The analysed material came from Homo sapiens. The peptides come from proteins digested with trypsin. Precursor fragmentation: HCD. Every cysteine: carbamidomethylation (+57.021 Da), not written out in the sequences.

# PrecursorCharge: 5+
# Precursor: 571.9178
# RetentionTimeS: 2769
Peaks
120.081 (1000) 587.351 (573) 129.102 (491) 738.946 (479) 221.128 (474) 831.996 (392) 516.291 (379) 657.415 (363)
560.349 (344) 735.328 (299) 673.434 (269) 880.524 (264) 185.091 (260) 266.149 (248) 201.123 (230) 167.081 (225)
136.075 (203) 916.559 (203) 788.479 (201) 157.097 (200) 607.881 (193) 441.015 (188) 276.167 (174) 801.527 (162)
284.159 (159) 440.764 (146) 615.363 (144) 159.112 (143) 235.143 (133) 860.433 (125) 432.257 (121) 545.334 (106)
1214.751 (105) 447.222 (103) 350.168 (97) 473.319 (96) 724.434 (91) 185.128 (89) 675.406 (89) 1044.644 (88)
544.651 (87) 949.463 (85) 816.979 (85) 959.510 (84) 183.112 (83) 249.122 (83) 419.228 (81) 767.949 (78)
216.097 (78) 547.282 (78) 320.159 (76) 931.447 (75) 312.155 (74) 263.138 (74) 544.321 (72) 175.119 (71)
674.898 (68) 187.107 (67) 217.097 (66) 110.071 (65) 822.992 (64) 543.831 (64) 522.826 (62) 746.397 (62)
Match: FKNTEDITFPSVYVGLKDKLSGIRK (99%)
Elemental formula: C131H211N33O38; Calculated mass: 2854.5593 Da; Intensity explained: 79%; Protein's organism: Homo sapiens; Precursor neutral mass: 2854.553 Da; Order not fixed by the main ion series: F1-K2, N3-D6, I7-T8, G15-L16, G22-K25
Fragment annotation: 120.081 = Imm-F, 129.102 = y1-H2O, 136.075 = Imm-Y, 157.097 = internal VG, 159.112 = internal SV-CO, 167.081 = internal PS-H2O, 183.112 = internal LS-H2O, 185.091 = internal PS, 187.107 = internal SV, 201.123 = internal LS, 216.097 = internal NT, 221.128 = internal TF-CO, 235.143 = internal VY-CO, 249.122 = internal TF, 263.138 = internal VY, 266.149 = internal PSV-H2O, 276.167 = b2, 284.159 = internal PSV, 320.159 = internal YVG, 350.168 = internal SVY, 419.228 = internal VYVG, 447.222 = internal PSVY, 473.319 = y4, 522.826 = y9++, 560.349 = y5, 587.351 = y16+++, 607.881 = y11++, 657.415 = y12++, 673.434 = y6, 735.328 = b6, 738.946 = y13++, 788.479 = y14++, 801.527 = y7, 822.992 = y15-H2O++, 831.996 = y15++, 880.524 = y16++, 916.559 = y8, 931.447 = b8-H2O, 949.463 = b8, 1044.644 = y9, 1214.751 = y11